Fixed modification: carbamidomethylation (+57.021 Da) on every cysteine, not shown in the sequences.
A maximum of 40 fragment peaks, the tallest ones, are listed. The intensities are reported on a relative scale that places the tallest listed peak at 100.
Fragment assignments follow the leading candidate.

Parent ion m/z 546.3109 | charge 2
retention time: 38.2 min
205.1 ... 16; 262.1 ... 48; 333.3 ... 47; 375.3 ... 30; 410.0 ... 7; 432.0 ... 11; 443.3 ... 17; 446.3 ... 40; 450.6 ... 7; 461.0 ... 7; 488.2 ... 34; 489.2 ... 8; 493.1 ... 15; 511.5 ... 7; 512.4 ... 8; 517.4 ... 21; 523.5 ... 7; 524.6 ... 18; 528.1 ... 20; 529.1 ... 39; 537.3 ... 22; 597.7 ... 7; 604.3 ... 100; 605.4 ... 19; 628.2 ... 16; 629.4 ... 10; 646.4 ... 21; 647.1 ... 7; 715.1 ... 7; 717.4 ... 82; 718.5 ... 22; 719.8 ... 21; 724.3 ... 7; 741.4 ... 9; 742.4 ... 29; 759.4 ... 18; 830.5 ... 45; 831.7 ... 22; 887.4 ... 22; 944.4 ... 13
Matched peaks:
y2 205.1
y3 333.3
y4 446.3
y5 517.4
y6 604.3
y7 717.4
y8 830.5
b2 262.1
b3 375.3
b4 488.2
b6 646.4
b7 759.4
b8 887.4
b7-H2O 741.4
b7-NH3 742.4
y9 or b9 944.4
precursor-H2O++ 537.3
b4 iso1 489.2
y6 iso1 605.4
y7 iso1 718.5
y8 iso1 831.7
Proposed peptide: FNILSAIKGE (confidence 0.99)
Calculated mass: 1090.6023 Da
Precursor mass error: +4.6 ppm
Cleavages seen: 7 of 9
Organism: Trypanosoma brucei
Precursor neutral mass: 1090.607 Da

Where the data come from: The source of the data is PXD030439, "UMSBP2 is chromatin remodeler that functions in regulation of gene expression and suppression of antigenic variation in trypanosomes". The analysed material came from Trypanosoma brucei. Conditions of this sample: material: cell lysate; treatment: affinity pull-down with TbUMSBP2 bait; extract: high-salt eluate, SDS-PAGE gel band, tryptic digest. The digestion used trypsin. Fragment spectra were generated by CID and measured on LTQ Orbitrap. Low-resolution MS/MS; allow 0.5 m/z on fragment masses.